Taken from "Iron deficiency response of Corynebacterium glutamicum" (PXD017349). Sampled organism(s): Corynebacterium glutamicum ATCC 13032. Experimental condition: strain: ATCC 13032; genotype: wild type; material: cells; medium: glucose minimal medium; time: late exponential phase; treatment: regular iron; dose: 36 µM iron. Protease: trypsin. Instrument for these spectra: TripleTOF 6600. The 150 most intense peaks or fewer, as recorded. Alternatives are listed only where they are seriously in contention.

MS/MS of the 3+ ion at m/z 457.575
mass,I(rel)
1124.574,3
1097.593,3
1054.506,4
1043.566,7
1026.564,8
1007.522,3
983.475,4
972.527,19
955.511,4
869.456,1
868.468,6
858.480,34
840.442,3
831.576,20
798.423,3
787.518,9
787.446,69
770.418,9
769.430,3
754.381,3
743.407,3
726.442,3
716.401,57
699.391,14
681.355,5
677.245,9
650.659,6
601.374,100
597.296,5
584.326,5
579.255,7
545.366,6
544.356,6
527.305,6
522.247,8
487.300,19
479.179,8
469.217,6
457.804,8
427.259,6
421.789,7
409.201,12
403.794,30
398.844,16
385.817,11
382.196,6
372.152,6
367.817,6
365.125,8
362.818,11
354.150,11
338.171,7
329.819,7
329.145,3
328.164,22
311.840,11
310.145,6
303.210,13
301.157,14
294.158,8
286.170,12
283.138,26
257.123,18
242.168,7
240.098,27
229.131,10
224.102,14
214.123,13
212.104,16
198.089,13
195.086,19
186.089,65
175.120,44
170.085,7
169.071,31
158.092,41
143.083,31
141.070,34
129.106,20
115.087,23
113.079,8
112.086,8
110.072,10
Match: NAAAANAADGGAIKR (prob. 99%)
PTMs: none | Chemical formula: C55H95N21O20 | Calculated monoisotopic mass: 1369.7062 Da | Cleavages seen: 11 of 14 | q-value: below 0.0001 | Protein match: Acyl-CoA synthetase (Cgl2296, Q8NNA8) | Observed mass: 1369.703 Da
Labelled peaks: 112.086 [immonium R-17]; 115.087 [internal AA-28]; 143.083 [internal AA]; 158.092 [a(2)]; 175.120 [y(1)]; 186.089 [b(2)]; 229.131 [a(3)]; 240.098 [b(3)-17]; 257.123 [b(3)]; 303.210 [y(2)]; 328.164 [b(4)]; 372.152 [internal NAAD]; 544.356 [y(5)]; 584.326 [y(13)-18^2]; 601.374 [y(6)]; 699.391 [y(7)-17]; 716.401 [y(7)]; 769.430 [y(8)-18]; 770.418 [y(8)-17]; 787.446 [y(8)]; 858.480 [y(9)]; 955.511 [y(10)-17]; 972.527 [y(10)]; 1043.566 [y(11)]; 1097.593 [y(12)-17]